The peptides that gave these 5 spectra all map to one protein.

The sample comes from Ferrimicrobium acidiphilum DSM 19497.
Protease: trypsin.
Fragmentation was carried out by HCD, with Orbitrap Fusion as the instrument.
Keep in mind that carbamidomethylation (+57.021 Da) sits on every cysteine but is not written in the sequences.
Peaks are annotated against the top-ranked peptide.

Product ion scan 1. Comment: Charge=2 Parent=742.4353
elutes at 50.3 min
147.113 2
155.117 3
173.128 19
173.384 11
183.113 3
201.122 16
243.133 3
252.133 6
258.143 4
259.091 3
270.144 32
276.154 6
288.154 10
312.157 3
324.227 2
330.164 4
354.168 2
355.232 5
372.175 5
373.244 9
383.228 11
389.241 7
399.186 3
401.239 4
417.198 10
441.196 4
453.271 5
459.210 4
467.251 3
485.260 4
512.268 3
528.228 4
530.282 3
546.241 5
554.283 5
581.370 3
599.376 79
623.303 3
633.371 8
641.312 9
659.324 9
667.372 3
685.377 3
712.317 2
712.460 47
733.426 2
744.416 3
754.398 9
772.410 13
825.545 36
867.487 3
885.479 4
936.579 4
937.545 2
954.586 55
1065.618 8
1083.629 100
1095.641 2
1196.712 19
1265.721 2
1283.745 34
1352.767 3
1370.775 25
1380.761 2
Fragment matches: 147.11 -> y1, 276.15 -> y2, 389.24 -> y3, 599.38 -> y5, 712.46 -> y6, 825.55 -> y7, 954.59 -> y8, 1083.63 -> y9, 1196.71 -> y10, 1283.75 -> y11, 1370.78 -> y12, 201.12 -> b2, 288.15 -> b3, 401.24 -> b4, 530.28 -> b5, 659.32 -> b6, 772.41 -> b7, 258.14 -> y2-H2O, 581.37 -> y5-H2O, 936.58 -> y8-H2O, 1065.62 -> y9-H2O, 633.37 -> y11-H2O++, 1352.77 -> y12-H2O, 183.11 -> b2-H2O, 270.14 -> b3-H2O, 383.23 -> b4-H2O, 512.27 -> b5-H2O, 641.31 -> b6-H2O, 754.40 -> b7-H2O, 867.49 -> b8-H2O, 173.13 -> a2, 373.24 -> a4, 744.42 -> a7, 733.43 -> precursor-H2O++, 243.13 -> internal IQ[Deamidated], 259.09 -> internal Q[Deamidated]Q[Deamidated], 312.16 -> internal SIQ[Deamidated]-H2O, 324.23 -> internal LLP, 330.16 -> internal SIQ[Deamidated], 372.18 -> internal IQ[Deamidated]Q[Deamidated], 417.20 -> internal SSIQ[Deamidated], 453.27 -> internal Q[Deamidated]LLP, 459.21 -> internal SIQ[Deamidated]Q[Deamidated], 485.26 -> internal IQ[Deamidated]Q[Deamidated]L
Interpretation: ISSIQ[Deamidated]Q[Deamidated]LLPLLEK
Confidence: near certain, 99%
Close rivals: -

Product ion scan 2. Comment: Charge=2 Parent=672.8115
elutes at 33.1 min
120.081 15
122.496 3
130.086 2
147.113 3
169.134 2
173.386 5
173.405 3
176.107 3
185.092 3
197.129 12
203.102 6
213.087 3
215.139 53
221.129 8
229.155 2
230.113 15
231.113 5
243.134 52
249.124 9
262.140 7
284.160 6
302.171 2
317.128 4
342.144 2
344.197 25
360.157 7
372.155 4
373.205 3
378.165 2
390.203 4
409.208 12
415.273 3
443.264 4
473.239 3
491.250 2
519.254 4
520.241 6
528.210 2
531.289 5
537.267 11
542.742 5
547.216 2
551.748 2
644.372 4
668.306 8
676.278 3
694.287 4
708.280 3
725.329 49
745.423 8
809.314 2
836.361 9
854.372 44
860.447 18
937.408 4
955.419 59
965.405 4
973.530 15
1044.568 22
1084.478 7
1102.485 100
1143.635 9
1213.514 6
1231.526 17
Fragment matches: 147.11 -> y1, 262.14 -> y2, 409.21 -> y3, 537.27 -> y4, 668.31 -> y5, 725.33 -> y6, 854.37 -> y7, 955.42 -> y8, 1102.49 -> y9, 551.75 -> y9++, 1231.53 -> y10, 243.13 -> b2, 390.20 -> b3, 491.25 -> b4, 130.09 -> y1-NH3, 519.25 -> y4-H2O, 520.24 -> y4-NH3, 836.36 -> y7-H2O, 937.41 -> y8-H2O, 1084.48 -> y9-H2O, 542.74 -> y9-H2O++, 1213.51 -> y10-H2O, 473.24 -> b4-H2O, 215.14 -> a2, 221.13 -> internal FT-CO, 231.11 -> internal FT-H2O, 249.12 -> internal FT, 317.13 -> internal GMQ, 360.16 -> internal EFT-H2O, 378.17 -> internal EFT, 120.08 -> imm F
Interpretation: LEFTEGMQFDK
Confidence: near certain, 99%
Close rivals: -

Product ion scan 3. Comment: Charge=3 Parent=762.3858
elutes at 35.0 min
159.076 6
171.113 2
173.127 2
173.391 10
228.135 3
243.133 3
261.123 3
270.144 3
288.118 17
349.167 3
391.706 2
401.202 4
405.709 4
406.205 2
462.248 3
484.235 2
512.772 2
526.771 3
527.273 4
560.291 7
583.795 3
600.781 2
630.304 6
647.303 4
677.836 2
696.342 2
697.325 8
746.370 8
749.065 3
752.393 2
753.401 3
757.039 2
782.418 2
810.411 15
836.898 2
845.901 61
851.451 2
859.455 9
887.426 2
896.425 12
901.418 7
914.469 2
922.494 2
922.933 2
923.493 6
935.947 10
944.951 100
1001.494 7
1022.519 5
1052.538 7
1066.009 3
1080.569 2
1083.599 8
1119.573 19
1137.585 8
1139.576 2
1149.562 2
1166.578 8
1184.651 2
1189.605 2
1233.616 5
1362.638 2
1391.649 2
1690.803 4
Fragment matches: 484.24 -> y4, 647.30 -> y5, 746.37 -> y6, 859.46 -> y7, 1022.52 -> y8, 1119.57 -> y9, 560.29 -> y9++, 1233.62 -> y10, 697.33 -> b6, 349.17 -> b6++, 810.41 -> b7, 405.71 -> b7++, 923.49 -> b8, 462.25 -> b8++, 1052.54 -> b9, 526.77 -> b9++, 1166.58 -> b10, 583.80 -> b10++, 1149.56 -> b10-NH3, 782.42 -> a7
Interpretation: PDRQEAILENPYIVYYSSK
Confidence: near certain, 99%
Close rivals: -

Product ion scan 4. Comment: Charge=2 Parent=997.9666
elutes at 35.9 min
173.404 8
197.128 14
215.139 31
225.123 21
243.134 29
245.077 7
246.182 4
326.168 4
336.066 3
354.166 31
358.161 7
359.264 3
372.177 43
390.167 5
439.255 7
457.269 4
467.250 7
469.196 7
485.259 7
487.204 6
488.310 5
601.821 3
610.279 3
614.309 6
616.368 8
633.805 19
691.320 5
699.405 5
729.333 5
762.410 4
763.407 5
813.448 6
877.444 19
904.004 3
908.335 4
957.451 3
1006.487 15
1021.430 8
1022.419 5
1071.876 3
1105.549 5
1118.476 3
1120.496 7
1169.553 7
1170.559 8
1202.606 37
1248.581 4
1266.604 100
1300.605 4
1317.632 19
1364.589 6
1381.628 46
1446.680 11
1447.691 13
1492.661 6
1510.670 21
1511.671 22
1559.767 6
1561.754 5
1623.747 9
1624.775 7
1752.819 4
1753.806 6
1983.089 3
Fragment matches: 246.18 -> y2, 359.26 -> y3, 488.31 -> y4, 616.37 -> y6, 763.41 -> y7, 877.44 -> y8, 1006.49 -> y9, 1169.55 -> y10, 1266.60 -> y11, 633.81 -> y11++, 1381.63 -> y12, 691.32 -> y12++, 1510.67 -> y13, 1623.75 -> y14, 1752.82 -> y15, 243.13 -> b2, 372.18 -> b3, 485.26 -> b4, 614.31 -> b5, 729.33 -> b6, 1118.48 -> b9, 699.41 -> y7-CH4SO, 813.45 -> y8-CH4SO, 1105.55 -> y10-CH4SO, 1202.61 -> y11-CH4SO, 1248.58 -> y11-H2O, 1317.63 -> y12-CH4SO, 1364.59 -> y12-NH3, 1446.68 -> y13-CH4SO, 1492.66 -> y13-H2O, 1559.77 -> y14-CH4SO, 225.12 -> b2-H2O, 354.17 -> b3-H2O, 467.25 -> b4-H2O, 215.14 -> a2, 457.27 -> a4, 245.08 -> internal ED, 358.16 -> internal LED, 390.17 -> internal PYE, 487.20 -> internal ELED, 1170.56 -> y10 M+1, 1447.69 -> y13-CH4SO M+1, 1511.67 -> y13 M+1
Interpretation: EIELEDPYENM[Oxidation]GAQ[Deamidated]LVK
Confidence: near certain, 99%
Close rivals: -

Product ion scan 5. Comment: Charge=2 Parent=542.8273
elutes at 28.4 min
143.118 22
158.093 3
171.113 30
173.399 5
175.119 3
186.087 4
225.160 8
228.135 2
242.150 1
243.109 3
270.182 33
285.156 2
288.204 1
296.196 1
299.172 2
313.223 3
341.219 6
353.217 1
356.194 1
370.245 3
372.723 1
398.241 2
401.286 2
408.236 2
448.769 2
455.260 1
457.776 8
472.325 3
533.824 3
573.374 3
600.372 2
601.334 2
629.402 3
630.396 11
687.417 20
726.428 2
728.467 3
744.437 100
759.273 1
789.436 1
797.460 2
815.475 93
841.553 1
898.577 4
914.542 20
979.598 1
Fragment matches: 175.12 -> y1, 288.20 -> y2, 401.29 -> y3, 472.33 -> y4, 573.37 -> y5, 630.40 -> y6, 687.42 -> y7, 744.44 -> y8, 372.72 -> y8++, 815.48 -> y9, 408.24 -> y9++, 914.54 -> y10, 457.78 -> y10++, 171.11 -> b2, 270.18 -> b3, 341.22 -> b4, 398.24 -> b5, 455.26 -> b6, 797.46 -> b10, 158.09 -> y1-NH3, 726.43 -> y8-H2O, 448.77 -> y10-H2O++, 143.12 -> a2, 313.22 -> a4, 370.25 -> a5, 533.82 -> precursor-H2O++, 186.09 -> internal AGG, 228.14 -> internal VAG, 243.11 -> internal AGGG, 285.16 -> internal VAGG
Interpretation: GIVAGGGTALLR
Confidence: near certain, 99%
Close rivals: -

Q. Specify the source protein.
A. Chaperonin GroEL (groEL2, A0A0D8FX83).

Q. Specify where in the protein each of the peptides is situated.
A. EIELEDPYENMGAQLVK (58-74), LEFTEGMQFDK (185-195), PDRQEAILENPYIVYYSSK (206-224), ISSIQQLLPLLEK (225-237), GIVAGGGTALLR (408-419).

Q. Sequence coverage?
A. Sequence coverage: 72/550 residues, 13%.